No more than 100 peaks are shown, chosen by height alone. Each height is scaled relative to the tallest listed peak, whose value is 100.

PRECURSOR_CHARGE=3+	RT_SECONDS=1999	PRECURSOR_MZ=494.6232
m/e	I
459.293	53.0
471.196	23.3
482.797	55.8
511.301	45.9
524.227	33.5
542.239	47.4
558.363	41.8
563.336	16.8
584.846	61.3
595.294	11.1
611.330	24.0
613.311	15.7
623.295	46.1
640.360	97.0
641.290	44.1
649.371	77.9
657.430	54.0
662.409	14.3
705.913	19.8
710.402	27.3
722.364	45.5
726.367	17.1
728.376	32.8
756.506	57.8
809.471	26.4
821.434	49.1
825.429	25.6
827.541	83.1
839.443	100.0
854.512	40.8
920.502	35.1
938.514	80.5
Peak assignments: 459.293 y4+, 558.363 y5+ +V, 657.430 y6+ +V, 756.506 y7+ +V, 827.541 y8+ +A, 482.797 y9++ +H, 584.846 y11++ +FG, 649.371 y12++ +E, 705.913 y13++ +L, 726.367 b7+, 825.429 b8+ +V, 640.360 y12-H2O++
Match: ALEFGHAVVVVVNK
ID confidence: firm
Mods: none
Theoretical neutral mass: 1480.8402 Da
Share of listed intensity explained: 46%
Observed mass: 1480.848 Da
Stretches of unproven order: F4-G5, V11-K14

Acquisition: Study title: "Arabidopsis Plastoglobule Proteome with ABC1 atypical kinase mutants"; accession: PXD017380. Organism: Arabidopsis thaliana. The study asks how loss of ABC1 atypical kinases changes the protein composition of chloroplast plastoglobules and thylakoids in Arabidopsis. Wild type and null mutants abc1k1, abc1k3 and abc1k6 were grown on soil, and plastoglobule and thylakoid proteins were separated on two gels (biological replicates). Each lane was cut into gel slices and analysed by label-free LC-MS/MS. Conditions of this sample: strain: Col-0; time: 2.5 weeks growth; medium: soil, 16 hour photoperiod. Enzymatic digestion was performed using trypsin. Spectrometer: Q Exactive.